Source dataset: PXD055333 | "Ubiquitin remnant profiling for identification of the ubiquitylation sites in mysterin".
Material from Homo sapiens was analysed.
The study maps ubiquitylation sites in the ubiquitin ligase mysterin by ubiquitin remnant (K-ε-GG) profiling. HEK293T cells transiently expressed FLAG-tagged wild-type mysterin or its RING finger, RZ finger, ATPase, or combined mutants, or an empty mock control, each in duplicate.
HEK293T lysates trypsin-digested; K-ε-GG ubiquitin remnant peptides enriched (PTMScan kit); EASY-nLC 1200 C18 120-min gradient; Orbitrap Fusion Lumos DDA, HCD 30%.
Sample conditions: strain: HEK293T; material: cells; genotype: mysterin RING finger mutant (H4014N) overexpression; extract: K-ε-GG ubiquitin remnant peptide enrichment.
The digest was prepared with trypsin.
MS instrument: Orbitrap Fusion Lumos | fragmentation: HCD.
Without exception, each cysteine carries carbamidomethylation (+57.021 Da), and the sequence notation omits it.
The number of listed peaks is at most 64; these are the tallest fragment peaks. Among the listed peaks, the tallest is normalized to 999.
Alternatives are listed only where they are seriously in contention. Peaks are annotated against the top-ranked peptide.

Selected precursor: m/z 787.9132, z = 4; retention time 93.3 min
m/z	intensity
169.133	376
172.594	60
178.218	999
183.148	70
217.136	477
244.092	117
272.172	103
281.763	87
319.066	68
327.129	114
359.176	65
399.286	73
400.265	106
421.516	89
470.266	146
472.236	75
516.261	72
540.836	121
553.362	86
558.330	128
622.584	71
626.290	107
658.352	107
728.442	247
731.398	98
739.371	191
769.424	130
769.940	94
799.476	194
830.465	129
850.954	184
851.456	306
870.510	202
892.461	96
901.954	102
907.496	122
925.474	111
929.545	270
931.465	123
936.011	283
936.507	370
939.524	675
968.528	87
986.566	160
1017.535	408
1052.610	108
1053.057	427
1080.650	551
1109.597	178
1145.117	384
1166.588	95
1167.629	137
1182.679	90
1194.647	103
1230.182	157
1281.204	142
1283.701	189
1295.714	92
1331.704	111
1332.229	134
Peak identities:
m/z 217.136: a2+
m/z 244.092: internal NE
m/z 272.172: y2+
m/z 359.176: b3+
m/z 400.265: y3+
m/z 470.266: y8++
m/z 658.352: y5+
m/z 769.424: y12++
m/z 850.954: y13++
m/z 851.456: y13++ 13C
m/z 907.496: y14++
m/z 931.465: b9+
m/z 936.011: y15++
m/z 936.507: y15++ 13C
m/z 939.524: y8+
m/z 1017.535: y16++
m/z 1052.610: y9+
m/z 1053.057: y17++
m/z 1109.597: y18++
m/z 1145.117: y19++
m/z 1167.629: y10+
m/z 1194.647: y20++
m/z 1230.182: y21++
m/z 1295.714: y11+
Putative IDs:
1. LMNETTAVALAYGIYK[GG]QDLPALEEKPR, 99%
Modifications: a diglycine remnant of ubiquitin on K16 | Calculated monoisotopic mass: 3147.6274 Da | Precursor mass error: -1.2 ppm | Cleavages seen: 18 of 26 | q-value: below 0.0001 | From protein: Heat shock 70 kDa protein 4 (HSPA4, P34932) | Protein's organism: Homo sapiens | Precursor neutral mass: 3147.624 Da | Order not shown by the fragments: L1-N3, E4-T6, P20-L22, P26-R27